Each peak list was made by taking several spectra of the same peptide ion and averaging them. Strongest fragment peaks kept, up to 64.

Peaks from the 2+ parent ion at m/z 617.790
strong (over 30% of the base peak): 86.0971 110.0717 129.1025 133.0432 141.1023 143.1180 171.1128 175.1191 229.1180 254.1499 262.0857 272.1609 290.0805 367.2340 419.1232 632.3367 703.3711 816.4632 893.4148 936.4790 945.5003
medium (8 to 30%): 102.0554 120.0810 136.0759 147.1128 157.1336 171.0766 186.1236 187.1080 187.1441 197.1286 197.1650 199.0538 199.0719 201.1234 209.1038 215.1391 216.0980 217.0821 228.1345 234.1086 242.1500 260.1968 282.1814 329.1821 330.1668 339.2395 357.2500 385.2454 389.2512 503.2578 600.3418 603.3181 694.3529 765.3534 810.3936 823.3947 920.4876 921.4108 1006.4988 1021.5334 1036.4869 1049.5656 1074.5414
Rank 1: C(+57.02)EEIANELTR (confidence 0.99)
Calculated monoisotopic mass: 1233.5660 Da; Intensity explained: 34%; Backbone bonds with an ion: 7 of 9; Organism: Escherichia coli; Residues whose order the peaks leave open: N6-E7, L8-T9
Peak labels:
Imm-L/I: 86.0971
Imm-E: 102.0554
a1: 133.0432
y1: 175.1191
a2: 262.0857
b2: 290.0805
y3: 389.2512
b3: 419.1232
y5: 632.3367
y6: 703.3711
y7: 816.4632
y8: 945.5003
y9: 1074.5414

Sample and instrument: Origin (species): Escherichia coli. Fragmentation by HCD.